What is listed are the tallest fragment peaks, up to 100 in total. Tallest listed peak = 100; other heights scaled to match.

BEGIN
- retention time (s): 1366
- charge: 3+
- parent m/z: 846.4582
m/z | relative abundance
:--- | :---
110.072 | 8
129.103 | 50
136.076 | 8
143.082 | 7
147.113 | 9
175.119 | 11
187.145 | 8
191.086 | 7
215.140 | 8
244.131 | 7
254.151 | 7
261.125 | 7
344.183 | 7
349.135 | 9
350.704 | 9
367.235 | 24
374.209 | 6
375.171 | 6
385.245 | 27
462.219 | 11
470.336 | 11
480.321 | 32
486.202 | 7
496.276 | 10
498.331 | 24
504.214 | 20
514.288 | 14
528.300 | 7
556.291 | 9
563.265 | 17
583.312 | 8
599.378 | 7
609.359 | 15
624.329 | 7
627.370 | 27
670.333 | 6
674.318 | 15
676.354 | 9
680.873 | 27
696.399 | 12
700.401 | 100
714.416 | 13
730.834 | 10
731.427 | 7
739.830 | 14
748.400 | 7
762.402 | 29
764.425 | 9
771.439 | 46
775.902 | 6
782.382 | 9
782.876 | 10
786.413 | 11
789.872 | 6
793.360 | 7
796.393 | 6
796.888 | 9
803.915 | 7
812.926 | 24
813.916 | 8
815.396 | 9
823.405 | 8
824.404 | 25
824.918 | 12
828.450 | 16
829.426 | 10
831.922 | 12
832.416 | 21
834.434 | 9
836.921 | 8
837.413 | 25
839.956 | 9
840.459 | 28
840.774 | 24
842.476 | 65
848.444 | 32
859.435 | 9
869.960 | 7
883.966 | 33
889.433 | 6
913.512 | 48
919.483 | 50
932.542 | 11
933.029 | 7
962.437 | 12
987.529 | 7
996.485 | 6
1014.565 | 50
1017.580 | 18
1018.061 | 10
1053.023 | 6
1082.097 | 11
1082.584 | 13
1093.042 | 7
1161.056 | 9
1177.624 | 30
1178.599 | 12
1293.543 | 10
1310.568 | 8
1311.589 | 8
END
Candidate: MDKEGLGKKPYLYTAAAPSEIVR - 0.99
Monoisotopic mass: 2536.3359 Da | Error: +6.6 ppm | Bonds covered: 13 of 22 | Protein's organism: Methanococcus maripaludis | Residues the ladder does not order: M1-K3, G5-L6, G7-K8, P10-Y11, P18-V22
Peak annotations:
imm(Y)	136.076
int(AA)	143.082
y(1)	175.119
int(DK)	244.131
int(PY)	261.125
y(6)²⁺	350.704
int(PYL)	374.209
b(3)	375.171
b(4)-H2O	486.202
b(4)	504.214
b(11)²⁺	624.329
b(6)	674.318
b(12)²⁺	680.873
y(6)	700.401
b(13)²⁺	762.402
y(7)	771.439
b(14)-H2O²⁺	803.915
b(14)²⁺	812.926
y(15)²⁺	839.956
prec-H2O³⁺	840.459
prec-NH3³⁺	840.774
y(8)	842.476
b(15)²⁺	848.444
b(8)	859.435
b(16)²⁺	883.966
y(9)	913.512
b(17)²⁺	919.483
b(9)	987.529
y(10)	1014.565
y(19)²⁺	1017.580
y(20)²⁺	1082.097
y(11)	1177.624

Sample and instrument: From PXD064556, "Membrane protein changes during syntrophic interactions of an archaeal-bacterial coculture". The study's record names Nitratidesulfovibrio vulgaris str. Hildenborough and Methanococcus maripaludis S2. The sample: treatment: monoculture; material: whole cells; medium: CCMA medium, anaerobic, 37 °C; time: stationary phase. Digestion enzyme: trypsin. Setup: Orbitrap Exploris 480, HCD.